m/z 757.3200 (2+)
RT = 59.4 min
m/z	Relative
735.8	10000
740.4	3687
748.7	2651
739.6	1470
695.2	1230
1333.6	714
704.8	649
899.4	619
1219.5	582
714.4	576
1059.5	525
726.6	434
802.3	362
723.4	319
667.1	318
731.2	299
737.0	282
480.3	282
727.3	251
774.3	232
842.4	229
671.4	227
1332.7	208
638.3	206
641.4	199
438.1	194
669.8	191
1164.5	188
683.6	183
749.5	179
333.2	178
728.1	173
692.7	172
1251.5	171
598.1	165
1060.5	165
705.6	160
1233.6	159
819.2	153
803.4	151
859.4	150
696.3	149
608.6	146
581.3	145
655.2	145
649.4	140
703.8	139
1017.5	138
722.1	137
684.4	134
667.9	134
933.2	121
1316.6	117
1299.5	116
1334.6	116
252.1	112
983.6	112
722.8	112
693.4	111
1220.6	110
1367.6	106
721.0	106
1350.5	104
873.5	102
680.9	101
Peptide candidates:
1. [Carbamyl]-HNC[Carbamidomethyl]C[Carbamidomethyl]GFGGTFSVK, probability 0.90
Mods: carbamylation on the N-terminus, carbamidomethylation on C3 and carbamidomethylation on C4; Calculated mass: 1512.6238 Da; Precursor error: +1.1 ppm; Bond coverage: 8 of 12; Stretches of unproven order: G8-T9, F10-K13
Fragment annotation: 480.3 -> y4; 638.3 -> y6; 667.1 -> y12++; 695.2 -> y7; 696.3 -> y7 13C; 802.3 -> b6-NH3; 803.4 -> b6-NH3 13C; 842.4 -> y8; 899.4 -> y9; 1059.5 -> y10; 1060.5 -> y10 13C; 1219.5 -> y11; 1220.6 -> y11 13C; 1333.6 -> y12; 1334.6 -> y12 13C

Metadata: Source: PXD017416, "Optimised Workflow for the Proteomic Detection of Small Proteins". The sample was obtained from Bacillus subtilis subsp. subtilis str. 168. The digesting enzyme was trypsin. Fragmentation was done with CID. The fragment scans are low resolution (about ±0.5 m/z).